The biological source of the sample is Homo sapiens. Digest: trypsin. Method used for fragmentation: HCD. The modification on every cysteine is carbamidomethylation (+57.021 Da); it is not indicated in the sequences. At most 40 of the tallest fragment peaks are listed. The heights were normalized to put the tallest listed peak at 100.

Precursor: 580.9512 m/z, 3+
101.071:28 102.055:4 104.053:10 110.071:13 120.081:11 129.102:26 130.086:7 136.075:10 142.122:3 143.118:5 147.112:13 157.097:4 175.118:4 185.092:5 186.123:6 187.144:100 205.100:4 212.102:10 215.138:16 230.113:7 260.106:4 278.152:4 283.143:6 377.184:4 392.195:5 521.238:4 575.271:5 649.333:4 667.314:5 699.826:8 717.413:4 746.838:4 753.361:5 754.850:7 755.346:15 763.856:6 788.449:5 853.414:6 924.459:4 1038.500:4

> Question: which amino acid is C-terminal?
It is lysine (K).

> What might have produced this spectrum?
1) TLQTMQNFQKENMK (confidence 99%)

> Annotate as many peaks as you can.
187.144 (a2+); 101.071 (imm(Q)); 129.102 (y1-H2O+); 215.138 (b2+); 755.346 (y12-NH3++); 147.112 (y1+); 120.081 (imm(F)); 212.102 (internal QT-H2O); 104.053 (imm(M)); 699.826 (y11++); 754.850 (y12-H2O++); 130.086 (y1-NH3+); 230.113 (internal QT); 763.856 (y12++); 575.271 (parent-NH3+++); 392.195 (y3+); 1038.500 (y8+); 278.152 (y2+); 102.055 (imm(E)); 924.459 (y7+); 260.106 (internal MQ); 521.238 (y4+); 649.333 (y5+)

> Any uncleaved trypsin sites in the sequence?
Yes, 1; the enzyme did not cut after K10.